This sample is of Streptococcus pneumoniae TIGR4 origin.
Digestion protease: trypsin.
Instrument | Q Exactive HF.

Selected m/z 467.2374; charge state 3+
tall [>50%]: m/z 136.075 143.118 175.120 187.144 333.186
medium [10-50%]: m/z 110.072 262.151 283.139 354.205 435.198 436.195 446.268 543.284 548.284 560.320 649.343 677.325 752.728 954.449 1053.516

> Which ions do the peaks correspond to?
175.120 [y1], 262.151 [y2], 333.186 [y3], 446.268 [y4], 560.320 [y5], 435.198 [b3], 548.284 [b4], 677.325 [b5], 954.449 [b7], 543.284 [y5-NH3], 136.075 [Imm-Y]

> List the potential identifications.
YRDLEYNLASR (0.99)

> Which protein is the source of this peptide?
Oligopeptide transport system permease protein AmiD (amiD, P0A4M9), residues 195 to 205.

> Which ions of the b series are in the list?
b3, b4, b5 and b7.